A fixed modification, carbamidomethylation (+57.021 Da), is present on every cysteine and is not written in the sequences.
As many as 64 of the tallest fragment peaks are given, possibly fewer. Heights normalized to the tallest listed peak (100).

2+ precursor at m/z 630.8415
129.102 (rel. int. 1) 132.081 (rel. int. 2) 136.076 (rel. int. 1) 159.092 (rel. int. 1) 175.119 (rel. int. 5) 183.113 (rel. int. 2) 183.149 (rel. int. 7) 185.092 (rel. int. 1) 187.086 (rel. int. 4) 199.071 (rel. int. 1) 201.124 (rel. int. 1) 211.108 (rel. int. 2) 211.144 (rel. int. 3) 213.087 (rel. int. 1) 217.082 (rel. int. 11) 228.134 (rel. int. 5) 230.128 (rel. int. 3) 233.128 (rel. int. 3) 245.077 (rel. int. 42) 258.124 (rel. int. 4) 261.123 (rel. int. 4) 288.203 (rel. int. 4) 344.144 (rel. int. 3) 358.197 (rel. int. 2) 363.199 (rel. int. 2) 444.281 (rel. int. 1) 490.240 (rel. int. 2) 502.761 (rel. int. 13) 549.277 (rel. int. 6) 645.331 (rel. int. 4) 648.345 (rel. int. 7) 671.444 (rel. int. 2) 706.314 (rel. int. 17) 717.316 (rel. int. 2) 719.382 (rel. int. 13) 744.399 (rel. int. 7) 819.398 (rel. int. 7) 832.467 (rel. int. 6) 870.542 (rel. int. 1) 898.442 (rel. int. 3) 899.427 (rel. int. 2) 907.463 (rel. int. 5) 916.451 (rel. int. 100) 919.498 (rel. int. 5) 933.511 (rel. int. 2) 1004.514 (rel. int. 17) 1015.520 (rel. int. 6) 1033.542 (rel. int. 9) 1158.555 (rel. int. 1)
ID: LNNSLAVWTSR
Conf.: secure
Runners-up: none found
Precursor mass error: +4.9 ppm; Bond coverage: 8 of 10; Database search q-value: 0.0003; Precursor neutral mass: 1259.668 Da
Assigned peaks: immonium W = 159.092; y1 = 175.119; b2-NH3 = 211.108; b2 = 228.134; y3 = 363.199; y4 = 549.277; y5 = 648.345; y6 = 719.382; y7 = 832.467; y8 = 919.498; y9 = 1033.542

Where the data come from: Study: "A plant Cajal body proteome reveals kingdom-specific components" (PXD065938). The sample material stems from Nicotiana benthamiana. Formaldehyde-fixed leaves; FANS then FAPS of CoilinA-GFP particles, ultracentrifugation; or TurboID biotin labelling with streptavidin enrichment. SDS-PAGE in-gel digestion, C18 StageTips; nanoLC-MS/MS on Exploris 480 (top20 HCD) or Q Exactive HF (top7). Sample conditions: material: leaf nuclear fractions and isolated Cajal bodies; extract: fluorescence-activated sorted nuclei and particles, crosslink reversed; method: label-free, Orbitrap Exploris 480, top20 HCD; pooled peak list. enzyme=trypsin. Multiply charged fragments may be listed at their singly charged m/z, since the data were charge-deconvoluted.